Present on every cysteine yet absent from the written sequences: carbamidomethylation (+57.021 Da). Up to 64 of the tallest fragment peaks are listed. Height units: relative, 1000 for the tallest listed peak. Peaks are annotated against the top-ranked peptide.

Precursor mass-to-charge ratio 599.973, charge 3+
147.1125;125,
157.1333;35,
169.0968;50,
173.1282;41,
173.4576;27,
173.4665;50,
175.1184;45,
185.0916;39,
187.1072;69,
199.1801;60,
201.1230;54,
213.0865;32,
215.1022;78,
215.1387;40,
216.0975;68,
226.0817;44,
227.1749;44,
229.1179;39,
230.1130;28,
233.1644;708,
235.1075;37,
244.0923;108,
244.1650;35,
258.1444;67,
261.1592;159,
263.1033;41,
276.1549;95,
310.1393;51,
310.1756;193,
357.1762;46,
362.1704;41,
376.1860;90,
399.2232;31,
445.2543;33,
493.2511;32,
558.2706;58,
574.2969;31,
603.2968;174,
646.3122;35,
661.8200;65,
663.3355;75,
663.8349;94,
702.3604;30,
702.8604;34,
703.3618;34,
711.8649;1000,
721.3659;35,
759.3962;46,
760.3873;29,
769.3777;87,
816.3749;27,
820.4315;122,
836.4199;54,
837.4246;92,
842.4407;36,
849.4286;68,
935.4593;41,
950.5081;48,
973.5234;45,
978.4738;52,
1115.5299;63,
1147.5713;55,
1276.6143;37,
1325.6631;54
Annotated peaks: {"y12(2+)": 711.8649, "a2": 233.1644, "y5": 603.2968, "b2": 261.1592, "y1": 147.1125, "b7": 820.4315, "y2": 276.1549, "y11(2+) M+1": 663.8349, "b3": 376.1860, "y13(2+)": 769.3777, "y11(2+)": 663.3355, "y7": 849.4286, "y2-H2O": 258.1444, "y9": 1115.5299, "y9(2+)": 558.2706, "int LD-CO": 201.1230, "y11": 1325.6631, "y8": 978.4738, "int DPP": 310.1393, "int LD": 229.1179, "int DP-CO": 185.0916, "int PPLHEF": 721.3659, "y12-H2O(2+) M+1": 703.3618, "y12-H2O(2+)": 702.8604, "int PPLH": 445.2543, "int DP": 213.0865, "int PPLHE": 574.2969, "y6": 702.3604}
Best candidate: FLDPPLHEFVPTEEK 99%
Modified residues: none
Formula: C85H124N18O25
Matched intensity: 65%
Bonds covered: 10 of 14
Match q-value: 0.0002
Residues the ladder does not order: F1-L2, P5-L6, P11-E13

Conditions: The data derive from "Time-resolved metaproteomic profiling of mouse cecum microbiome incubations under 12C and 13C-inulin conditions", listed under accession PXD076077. For digestion, trypsin was used. Precursors were fragmented using HCD; instrument: Orbitrap Fusion.